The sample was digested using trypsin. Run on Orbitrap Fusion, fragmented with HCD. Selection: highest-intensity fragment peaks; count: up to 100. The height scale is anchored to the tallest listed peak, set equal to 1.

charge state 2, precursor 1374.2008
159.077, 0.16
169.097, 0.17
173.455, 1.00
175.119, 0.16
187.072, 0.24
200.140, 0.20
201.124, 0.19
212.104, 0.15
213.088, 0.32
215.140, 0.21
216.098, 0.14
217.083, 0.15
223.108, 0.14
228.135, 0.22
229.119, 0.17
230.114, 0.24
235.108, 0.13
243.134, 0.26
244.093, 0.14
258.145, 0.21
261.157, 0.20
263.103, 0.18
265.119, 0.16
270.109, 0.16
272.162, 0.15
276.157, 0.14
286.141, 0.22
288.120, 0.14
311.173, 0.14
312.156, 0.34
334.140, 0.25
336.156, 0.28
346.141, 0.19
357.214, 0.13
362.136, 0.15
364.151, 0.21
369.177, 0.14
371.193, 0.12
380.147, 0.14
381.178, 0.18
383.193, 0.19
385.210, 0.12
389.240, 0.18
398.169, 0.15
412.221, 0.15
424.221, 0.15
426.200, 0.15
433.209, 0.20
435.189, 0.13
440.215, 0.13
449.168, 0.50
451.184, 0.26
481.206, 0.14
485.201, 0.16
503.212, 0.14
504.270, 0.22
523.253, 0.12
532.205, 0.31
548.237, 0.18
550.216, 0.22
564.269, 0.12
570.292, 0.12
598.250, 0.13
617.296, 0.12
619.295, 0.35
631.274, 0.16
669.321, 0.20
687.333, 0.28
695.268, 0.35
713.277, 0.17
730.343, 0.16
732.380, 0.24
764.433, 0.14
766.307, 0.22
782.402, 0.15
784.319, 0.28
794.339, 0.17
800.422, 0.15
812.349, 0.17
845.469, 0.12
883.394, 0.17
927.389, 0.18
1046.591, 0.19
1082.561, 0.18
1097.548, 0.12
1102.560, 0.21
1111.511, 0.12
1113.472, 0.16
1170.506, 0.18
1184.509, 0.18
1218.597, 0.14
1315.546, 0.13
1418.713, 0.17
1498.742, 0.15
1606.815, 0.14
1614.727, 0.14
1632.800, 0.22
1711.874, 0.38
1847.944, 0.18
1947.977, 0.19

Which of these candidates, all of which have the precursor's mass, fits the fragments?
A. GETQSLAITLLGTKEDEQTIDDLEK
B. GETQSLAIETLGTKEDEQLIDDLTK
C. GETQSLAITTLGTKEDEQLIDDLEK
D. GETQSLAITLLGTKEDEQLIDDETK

Best fit: C
Number of matched b and y ions: 11 for A, 6 for B, 14 for C and 6 for D.

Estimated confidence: 99%
Fragment annotation: a2 = 159.08; b2 = 187.07; y2-H2O = 258.15; b3-H2O = 270.11; SLA internal = 272.16; y2 = 276.16; b3 = 288.12; EQL internal = 371.19; y3 = 389.24; b4-H2O = 398.17; b5-H2O = 485.20; b5 = 503.21; y4 = 504.27; y5 = 619.30; b7-H2O = 669.32; b7 = 687.33; y6 = 732.38; b8-H2O = 782.40; b8 = 800.42; y7 = 845.47; y9 = 1102.56; y14 = 1632.80; y17 = 1947.98